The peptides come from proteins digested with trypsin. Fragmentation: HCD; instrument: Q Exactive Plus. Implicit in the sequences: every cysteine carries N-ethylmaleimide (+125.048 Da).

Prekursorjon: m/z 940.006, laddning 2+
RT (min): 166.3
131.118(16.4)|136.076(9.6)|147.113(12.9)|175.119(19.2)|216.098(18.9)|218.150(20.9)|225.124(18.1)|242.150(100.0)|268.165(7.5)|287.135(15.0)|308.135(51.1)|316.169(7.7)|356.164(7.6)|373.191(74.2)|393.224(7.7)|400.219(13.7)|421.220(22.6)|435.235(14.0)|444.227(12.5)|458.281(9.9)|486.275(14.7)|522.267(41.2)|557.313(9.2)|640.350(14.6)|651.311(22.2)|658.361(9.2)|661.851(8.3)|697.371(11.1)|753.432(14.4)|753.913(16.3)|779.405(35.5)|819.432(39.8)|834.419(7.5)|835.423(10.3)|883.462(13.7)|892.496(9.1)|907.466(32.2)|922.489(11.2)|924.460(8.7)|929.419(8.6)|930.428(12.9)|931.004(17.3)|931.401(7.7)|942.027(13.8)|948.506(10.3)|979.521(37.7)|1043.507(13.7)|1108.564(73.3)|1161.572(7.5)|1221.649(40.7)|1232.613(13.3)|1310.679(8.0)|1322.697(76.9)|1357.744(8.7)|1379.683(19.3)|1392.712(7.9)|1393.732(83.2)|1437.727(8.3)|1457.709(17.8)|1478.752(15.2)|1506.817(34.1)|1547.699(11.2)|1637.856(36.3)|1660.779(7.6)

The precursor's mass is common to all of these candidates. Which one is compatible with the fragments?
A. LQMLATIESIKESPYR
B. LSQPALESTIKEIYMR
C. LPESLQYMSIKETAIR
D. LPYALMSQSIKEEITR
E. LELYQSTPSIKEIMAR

A; LQMLATIESIKESPYR. The b and y ion matches total 24 for A, 2 for B, 2 for C, 2 for D and 3 for E.

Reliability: 0.99
Labelled peaks: 136.076 (imm. Y), 175.119 (y1), 225.124 (b2-NH3), 242.150 (b2), 316.169 (MLA internal), 356.164 (b3-NH3), 373.191 (b3), 435.235 (y3), 444.227 (QMLA internal), 458.281 (a4), 486.275 (b4), 522.267 (y4), 557.313 (b5), 640.350 (b6-H2O), 651.311 (y5), 658.361 (b6), 661.851 (y11++), 697.371 (y12++), 753.432 (b7-H2O), 753.913 (y13++), 779.405 (y6), 819.432 (y14++), 883.462 (y15++), 892.496 (y7), 931.004 (precursor-H2O++), 979.521 (y8), 1108.564 (y9), 1221.649 (y10), 1322.697 (y11), 1357.744 (b12), 1393.732 (y12), 1506.817 (y13), 1637.856 (y14)